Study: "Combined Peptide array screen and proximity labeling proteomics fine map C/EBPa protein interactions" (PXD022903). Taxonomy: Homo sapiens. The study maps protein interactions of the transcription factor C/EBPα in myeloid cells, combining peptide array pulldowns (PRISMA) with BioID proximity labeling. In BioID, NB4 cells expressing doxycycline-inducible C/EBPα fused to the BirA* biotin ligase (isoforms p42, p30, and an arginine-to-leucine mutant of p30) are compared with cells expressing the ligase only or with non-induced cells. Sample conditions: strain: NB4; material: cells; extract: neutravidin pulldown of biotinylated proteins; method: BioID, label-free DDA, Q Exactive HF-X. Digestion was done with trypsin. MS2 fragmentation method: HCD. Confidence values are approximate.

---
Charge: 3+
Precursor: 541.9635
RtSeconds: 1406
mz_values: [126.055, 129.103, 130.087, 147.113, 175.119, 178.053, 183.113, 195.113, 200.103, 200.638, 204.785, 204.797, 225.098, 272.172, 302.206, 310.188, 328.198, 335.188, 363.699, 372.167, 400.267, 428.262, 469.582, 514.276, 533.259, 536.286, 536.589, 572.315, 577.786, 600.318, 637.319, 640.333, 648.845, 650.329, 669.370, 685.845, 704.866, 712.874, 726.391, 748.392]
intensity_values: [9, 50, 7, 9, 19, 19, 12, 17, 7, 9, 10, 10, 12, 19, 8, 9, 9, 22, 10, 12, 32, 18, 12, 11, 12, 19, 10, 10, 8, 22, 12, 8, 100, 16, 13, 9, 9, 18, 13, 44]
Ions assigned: y1+ +R = 175.119, y2+ +P = 272.172, y4+ +GV = 428.262, y12++ = 648.845, y13++ +Q = 712.874, y14++ +A = 748.392, b3+ +KAQ = 328.198, y12-NH3++ = 640.333, b2-NH3+ = 183.113, b3-H2O+ = 310.188, precursor-NH3+++ = 536.286, internal PP = 195.113, internal AQ = 200.103
Top hit: KAQPPQAFRGDGVPR - 0.99
Mods: none | Mass error: +2.8 ppm | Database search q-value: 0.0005 | Taxon: Homo sapiens | Neutral mass: 1622.869 Da | Order not fixed by the main ion series: P4-D11, G12-V13